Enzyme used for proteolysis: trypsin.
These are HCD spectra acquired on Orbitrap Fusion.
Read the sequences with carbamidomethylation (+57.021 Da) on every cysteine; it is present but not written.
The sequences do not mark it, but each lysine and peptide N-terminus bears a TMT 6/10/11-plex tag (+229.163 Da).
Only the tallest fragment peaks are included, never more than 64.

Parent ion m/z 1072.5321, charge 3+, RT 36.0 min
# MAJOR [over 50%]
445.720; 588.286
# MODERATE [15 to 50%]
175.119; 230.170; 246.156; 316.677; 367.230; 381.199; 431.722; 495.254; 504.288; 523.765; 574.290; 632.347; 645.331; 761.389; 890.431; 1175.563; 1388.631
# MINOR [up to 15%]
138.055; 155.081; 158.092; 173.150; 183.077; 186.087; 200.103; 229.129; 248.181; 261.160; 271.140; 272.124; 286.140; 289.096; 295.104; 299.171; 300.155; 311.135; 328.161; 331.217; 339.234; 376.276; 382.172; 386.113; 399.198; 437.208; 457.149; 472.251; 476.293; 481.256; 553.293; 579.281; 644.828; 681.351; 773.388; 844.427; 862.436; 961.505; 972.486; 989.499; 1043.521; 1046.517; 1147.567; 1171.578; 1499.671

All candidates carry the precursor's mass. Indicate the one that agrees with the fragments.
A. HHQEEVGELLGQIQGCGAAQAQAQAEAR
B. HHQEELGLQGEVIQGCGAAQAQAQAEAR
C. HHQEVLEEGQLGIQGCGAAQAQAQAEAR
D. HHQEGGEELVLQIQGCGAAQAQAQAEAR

HHQEEVGELLGQIQGCGAAQAQAQAEAR, choice A. The b and y ions that match come to 25 for A, 18 for B, 17 for C and 16 for D.

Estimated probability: 0.99
Annotation: 175.119 = y1+; 246.156 = y2+; 574.290 = y5+; 645.331 = y6+; 773.388 = y7+; 844.427 = y8+; 972.486 = y9+; 1043.521 = y10+; 1171.578 = y12+; 1388.631 = y14+; 367.230 = b1+; 504.288 = b2+; 632.347 = b3+; 316.677 = b3++; 761.389 = b4+; 381.199 = b4++; 890.431 = b5+; 445.720 = b5++; 989.499 = b6+; 495.254 = b6++; 1046.517 = b7+; 523.765 = b7++; 1175.563 = b8+; 588.286 = b8++; 644.828 = b9++; 158.092 = y1-NH3+; 229.129 = y2-NH3+; 1499.671 = y15-NH3+; 437.208 = b5-NH3++; 579.281 = b8-H2O++; 339.234 = a1+; 476.293 = a2+; 862.436 = a5+; 961.505 = a6+; 1147.567 = a8+; 186.087 = int GQ; 200.103 = int AQ; 271.140 = int AAQ; 272.124 = int AEA; 286.140 = int EVG; 289.096 = int CGA; 299.171 = int LGQ; 300.155 = int GEL; 328.161 = int QAQ; 399.198 = int AQAQ; 230.170 = intact tag